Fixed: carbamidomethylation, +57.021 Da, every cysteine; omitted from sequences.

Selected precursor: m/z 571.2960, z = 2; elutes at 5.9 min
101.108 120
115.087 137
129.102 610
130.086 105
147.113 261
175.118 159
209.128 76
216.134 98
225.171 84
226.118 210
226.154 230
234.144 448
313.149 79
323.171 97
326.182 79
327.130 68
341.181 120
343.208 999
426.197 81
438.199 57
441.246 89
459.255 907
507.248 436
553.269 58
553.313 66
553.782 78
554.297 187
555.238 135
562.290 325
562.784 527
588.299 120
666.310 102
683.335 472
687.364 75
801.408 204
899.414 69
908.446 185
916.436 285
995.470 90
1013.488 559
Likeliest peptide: KPDNVEPQSK, probability 0.99
PTMs: none | Formula: C48H80N14O18 | Error: -0.0 ppm | Explained intensity: 82% | From protein: NAD(P)-binding domain-containing protein (AXG93_685s1050, A0A176WFE3) | Protein positions: 489-498 | Organism: Marchantia polymorpha | Precursor neutral mass: 1140.577 Da
Matched peaks:
* 459.255 = y4
* 129.102 = y1-H2O
* 1013.488 = y9
* 562.784 = p-NH3++
* 683.335 = b6
* 234.144 = y2
* 507.248 = y9++
* 562.290 = p-H2O++
* 916.436 = y8
* 147.113 = y1
* 226.154 = b2
* 226.118 = internal PQ
* 801.408 = y7
* 554.297 = b5
* 908.446 = b8
* 555.238 = internal PDNVE
* 101.108 = a1
* 588.299 = y5
* 341.181 = b3
* 130.086 = y1-NH3
* 666.310 = b6-NH3
* 216.134 = y2-H2O
* 323.171 = b3-H2O
* 995.470 = b9
* 441.246 = y4-H2O
* 426.197 = internal PDNV
* 313.149 = internal PQS
* 209.128 = b2-NH3
* 687.364 = y6
* 899.414 = y8-NH3
* 327.130 = internal PDN
* 438.199 = b4-NH3

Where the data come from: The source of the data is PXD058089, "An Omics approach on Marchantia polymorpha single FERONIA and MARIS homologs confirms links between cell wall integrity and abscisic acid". In terms of species, the sample is from Marchantia polymorpha. The sample: run type: fraction series; material: thallus with rhizoids; pooled conditions: Tak-1, Tak-2, Mpfer-1, Mpmri-1; extract: strong cation exchange fractionation; fraction: SCX fraction 5. The digest was prepared with trypsin. Fragmentation: HCD; instrument: Q Exactive Plus.